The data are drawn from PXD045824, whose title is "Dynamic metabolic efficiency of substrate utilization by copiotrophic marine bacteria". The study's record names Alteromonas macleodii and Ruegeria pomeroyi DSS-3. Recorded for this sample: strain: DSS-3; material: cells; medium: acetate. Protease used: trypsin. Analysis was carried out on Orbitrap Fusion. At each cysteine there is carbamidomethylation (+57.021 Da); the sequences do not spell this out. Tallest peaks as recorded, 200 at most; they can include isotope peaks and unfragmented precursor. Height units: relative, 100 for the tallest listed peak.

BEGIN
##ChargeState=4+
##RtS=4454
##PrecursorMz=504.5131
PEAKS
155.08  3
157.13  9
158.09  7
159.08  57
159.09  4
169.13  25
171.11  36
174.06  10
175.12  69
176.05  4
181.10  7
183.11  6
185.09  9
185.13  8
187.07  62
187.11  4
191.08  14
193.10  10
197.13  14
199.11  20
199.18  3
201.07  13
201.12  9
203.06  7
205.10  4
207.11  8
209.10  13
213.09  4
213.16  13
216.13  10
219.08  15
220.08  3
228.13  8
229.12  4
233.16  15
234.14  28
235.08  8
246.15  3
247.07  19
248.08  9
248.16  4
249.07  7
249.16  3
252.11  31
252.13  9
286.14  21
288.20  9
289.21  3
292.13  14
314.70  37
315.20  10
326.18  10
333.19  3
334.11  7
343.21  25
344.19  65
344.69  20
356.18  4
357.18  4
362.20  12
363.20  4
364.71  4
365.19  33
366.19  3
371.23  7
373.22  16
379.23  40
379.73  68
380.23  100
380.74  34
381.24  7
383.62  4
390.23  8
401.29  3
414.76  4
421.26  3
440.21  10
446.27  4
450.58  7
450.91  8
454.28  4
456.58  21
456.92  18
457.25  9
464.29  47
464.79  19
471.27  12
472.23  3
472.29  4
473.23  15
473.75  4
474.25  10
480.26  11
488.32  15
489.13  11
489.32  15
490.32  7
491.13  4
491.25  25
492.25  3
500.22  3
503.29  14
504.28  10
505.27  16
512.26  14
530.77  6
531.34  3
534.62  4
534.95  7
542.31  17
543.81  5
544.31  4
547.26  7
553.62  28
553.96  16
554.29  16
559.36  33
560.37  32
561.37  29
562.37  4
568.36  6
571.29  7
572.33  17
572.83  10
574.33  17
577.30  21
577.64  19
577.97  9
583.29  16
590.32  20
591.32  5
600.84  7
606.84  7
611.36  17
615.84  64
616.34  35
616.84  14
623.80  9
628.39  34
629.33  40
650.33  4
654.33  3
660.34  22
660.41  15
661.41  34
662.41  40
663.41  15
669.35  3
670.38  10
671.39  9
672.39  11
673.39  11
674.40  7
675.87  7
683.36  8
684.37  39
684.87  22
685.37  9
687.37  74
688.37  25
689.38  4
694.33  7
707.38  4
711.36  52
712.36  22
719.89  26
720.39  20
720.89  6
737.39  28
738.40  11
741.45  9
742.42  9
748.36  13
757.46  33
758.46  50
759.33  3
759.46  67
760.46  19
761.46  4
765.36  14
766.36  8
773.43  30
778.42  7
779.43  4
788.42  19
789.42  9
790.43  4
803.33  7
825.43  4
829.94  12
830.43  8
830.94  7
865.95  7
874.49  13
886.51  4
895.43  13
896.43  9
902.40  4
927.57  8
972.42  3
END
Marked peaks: 175.12 = y1 | 531.34 = y4 | 628.39 = y5 | 314.70 = y5^2 | 414.76 = y7^2 | 927.57 = y8 | 464.29 = y8^2 | 572.33 = y10^2 | 615.84 = y11^2 | 684.37 = y12^2 | 456.58 = y12^3 | 719.89 = y13^2 | 480.26 = y13^3 | 534.62 = y14^3 | 829.94 = y15^2 | 553.62 = y15^3 | 577.30 = y16^3 | 187.07 = b2 | 286.14 = b3 | 357.18 = b4 | 694.33 = b14^2 | 158.09 = y1-NH3 | 611.36 = y5-NH3 | 606.84 = y11-H2O^2 | 675.87 = y12-NH3^2 | 159.08 = a2 | 228.13 = internal-VAG | 292.13 = internal-AGY | 315.20 = y5^2 iso1 | 456.92 = y12^3 iso1 | 457.25 = y12^3 iso2 | 464.79 = y8^2 iso1 | 534.95 = y14^3 iso1 | 553.96 = y15^3 iso1 | 554.29 = y15^3 iso2 | 572.83 = y10^2 iso1 | 577.64 = y16^3 iso1 | 577.97 = y16^3 iso2 | 616.34 = y11^2 iso1 | 616.84 = y11^2 iso2 | 684.87 = y12^2 iso1 | 685.37 = y12^2 iso2 | 720.39 = y13^2 iso1 | 720.89 = y13^2 iso2
Candidates, best first: {"GEVAGYAHSTDVSIPSLRR": "99%"}
Formula: C86H139N27O29; Precursor mass error: +0.0 ppm; Share of listed intensity explained: 29%; Backbone bonds with an ion: 13 of 18; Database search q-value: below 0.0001; Protein's organism: Ruegeria pomeroyi; Order not fixed by the main ion series: G1-E2, T10-D11, S13-I14, S16-R18